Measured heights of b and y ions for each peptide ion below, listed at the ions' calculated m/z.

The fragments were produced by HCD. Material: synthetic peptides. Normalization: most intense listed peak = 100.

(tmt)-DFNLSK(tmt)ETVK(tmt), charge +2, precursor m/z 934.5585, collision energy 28
```
m/z 345.197; rel 52; ion b1
m/z 376.276; rel 100; ion y1
m/z 475.344; rel 14; ion y2
m/z 492.266; rel 16; ion b2
m/z 575.366; rel 8; ion y6++
m/z 576.392; rel 26; ion y3
m/z 606.308; rel 35; ion b3
m/z 631.908; rel 7; ion y7++
m/z 646.866; rel 8; ion b7++
m/z 688.929; rel 7; ion y8++
m/z 697.390; rel 16; ion b8++
m/z 705.434; rel 16; ion y4
m/z 719.393; rel 26; ion b4
m/z 746.924; rel 9; ion b9++
m/z 762.464; rel 70; ion y9++
m/z 806.425; rel 13; ion b5
m/z 1062.692; rel 11; ion y5
m/z 1149.724; rel 26; ion y6
m/z 1163.682; rel 9; ion b6
m/z 1262.808; rel 13; ion y7
m/z 1292.725; rel 28; ion b7
m/z 1376.851; rel 13; ion y8
m/z 1393.773; rel 11; ion b8
m/z 1492.841; rel 20; ion b9
m/z 1523.920; rel 10; ion y9
```

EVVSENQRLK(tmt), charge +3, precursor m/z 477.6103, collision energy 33
```
m/z 229.118; rel 6; ion b2
m/z 376.276; rel 8; ion y1
m/z 444.285; rel 17; ion y5++
m/z 489.360; rel 3; ion y2
m/z 508.806; rel 17; ion y6++
m/z 552.322; rel 100; ion y7++
m/z 601.856; rel 73; ion y8++
m/z 651.391; rel 2; ion y9++
```

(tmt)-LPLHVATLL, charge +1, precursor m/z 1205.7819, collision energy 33
```
m/z 343.254; rel 50; ion b1
m/z 440.307; rel 11; ion b2
m/z 553.391; rel 44; ion b3
m/z 653.398; rel 11; ion y6
m/z 690.450; rel 100; ion b4
m/z 789.518; rel 63; ion b5
m/z 860.556; rel 38; ion b6
m/z 863.535; rel 25; ion y8
m/z 961.603; rel 24; ion b7
m/z 1074.687; rel 15; ion b8
```

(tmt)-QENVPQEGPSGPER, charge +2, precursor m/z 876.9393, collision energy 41
```
m/z 175.119; rel 32; ion y1
m/z 358.229; rel 39; ion b1
m/z 401.214; rel 8; ion y3
m/z 458.236; rel 11; ion y4
m/z 487.271; rel 44; ion b2
m/z 527.252; rel 2; ion y10++
m/z 545.268; rel 3; ion y5
m/z 601.314; rel 100; ion b3
m/z 642.321; rel 9; ion y6
m/z 699.342; rel 57; ion y7
m/z 700.383; rel 50; ion b4
m/z 797.435; rel 2; ion b5
m/z 828.385; rel 6; ion y8
m/z 925.494; rel 5; ion b6
m/z 956.443; rel 3; ion y9
m/z 1053.496; rel 51; ion y10
m/z 1111.558; rel 4; ion b8
m/z 1152.564; rel 7; ion y11
m/z 1266.607; rel 10; ion y12
m/z 1395.650; rel 7; ion y13
```

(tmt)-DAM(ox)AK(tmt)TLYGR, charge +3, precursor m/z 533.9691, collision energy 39
```
m/z 175.119; rel 80; ion y1
m/z 232.140; rel 15; ion y2
m/z 345.197; rel 69; ion b1
m/z 395.204; rel 15; ion y3
m/z 416.234; rel 24; ion b2
m/z 483.800; rel 22; ion y6++
m/z 496.286; rel 23; ion b5++
m/z 508.288; rel 34; ion y4
m/z 519.319; rel 100; ion y7++
m/z 546.810; rel 63; ion b6++
m/z 563.270; rel 7; ion b3
m/z 592.837; rel 2; ion y8++
m/z 603.352; rel 27; ion b7++
m/z 609.336; rel 14; ion y5
m/z 628.355; rel 15; ion y9++
m/z 684.883; rel 9; ion b8++
m/z 713.394; rel 14; ion b9++
```

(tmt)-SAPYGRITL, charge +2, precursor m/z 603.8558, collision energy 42
```
m/z 132.102; rel 8; ion y1
m/z 233.150; rel 26; ion y2
m/z 317.202; rel 59; ion b1
m/z 346.234; rel 1; ion y3
m/z 388.239; rel 100; ion b2
m/z 410.240; rel 2; ion y7++
m/z 431.243; rel 53; ion b6++
m/z 485.292; rel 9; ion b3
m/z 487.785; rel 3; ion b7++
m/z 502.335; rel 2; ion y4
m/z 538.309; rel 7; ion b8++
m/z 559.356; rel 4; ion y5
m/z 648.355; rel 23; ion b4
m/z 705.377; rel 13; ion b5
m/z 722.420; rel 15; ion y6
m/z 819.472; rel 21; ion y7
m/z 890.509; rel 9; ion y8
```